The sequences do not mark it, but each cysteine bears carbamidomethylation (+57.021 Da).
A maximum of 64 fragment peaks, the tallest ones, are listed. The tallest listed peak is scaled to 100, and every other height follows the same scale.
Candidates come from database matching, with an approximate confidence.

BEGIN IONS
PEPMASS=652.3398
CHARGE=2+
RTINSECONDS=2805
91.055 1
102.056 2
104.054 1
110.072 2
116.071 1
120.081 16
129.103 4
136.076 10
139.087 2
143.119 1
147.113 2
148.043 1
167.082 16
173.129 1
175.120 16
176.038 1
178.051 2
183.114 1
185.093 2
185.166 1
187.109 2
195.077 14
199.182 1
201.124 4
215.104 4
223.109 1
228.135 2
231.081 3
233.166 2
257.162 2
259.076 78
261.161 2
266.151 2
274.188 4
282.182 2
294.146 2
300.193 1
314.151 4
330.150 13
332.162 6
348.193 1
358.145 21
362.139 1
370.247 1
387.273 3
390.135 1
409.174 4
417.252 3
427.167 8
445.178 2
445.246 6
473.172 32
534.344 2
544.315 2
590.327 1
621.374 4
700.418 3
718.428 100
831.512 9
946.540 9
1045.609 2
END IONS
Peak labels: [(104.054, "immonium M"), (120.081, "immonium F"), (167.082, "internal PS-H2O"), (175.120, "y1"), (185.093, "internal PS"), (187.109, "internal VD-CO"), (195.077, "b2-CH4SO"), (215.104, "internal VD"), (231.081, "a2"), (233.166, "internal FL-CO"), (257.162, "y2-NH3"), (259.076, "b2"), (261.161, "internal FL"), (274.188, "y2"), (294.146, "b3-CH4SO"), (314.151, "internal PSF-H2O"), (330.150, "a3"), (332.162, "internal PSF"), (348.193, "internal SFL"), (358.145, "b3"), (362.139, "internal M(ox)VD"), (370.247, "y3-NH3"), (387.273, "y3"), (409.174, "b4-CH4SO"), (445.178, "a4"), (445.246, "internal IPSF"), (473.172, "b4"), (534.344, "y4"), (544.315, "internal PSFLV"), (621.374, "y5"), (700.418, "y6-H2O"), (718.428, "y6"), (831.512, "y7"), (946.540, "y8"), (1045.609, "y9")]
First choice: (pyro)-QM(ox)VDIPSFLVR
Confidence: confident, 99%
Could also be: none found
Mods: cyclisation to pyroglutamate on the N-terminus and oxidation on M2
Calculated monoisotopic mass: 1302.6642 Da
Error: +0.6 ppm
From protein: 40S ribosomal protein S9, putative (PF3D7_0520000, Q8I3R0)
Neutral mass: 1302.665 Da
Order not fixed by the main ion series: Q1-M2

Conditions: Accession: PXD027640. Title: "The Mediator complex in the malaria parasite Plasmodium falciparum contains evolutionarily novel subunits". The sample derives from Plasmodium falciparum 3D7. The study asks whether Plasmodium falciparum has a Mediator complex. It identifies interaction partners of the conserved Mediator subunit PfMed31 by co-immunoprecipitation of HA-tagged PfMed31 from parasites, followed by mass spectrometry. Only one pull-down run is deposited. The sample: strain: 3D7; genotype: PfMed31 HA-tagged; treatment: bait: PfMed31-HA. The enzyme used for digestion was trypsin. The experiment used Q Exactive as its mass spectrometer.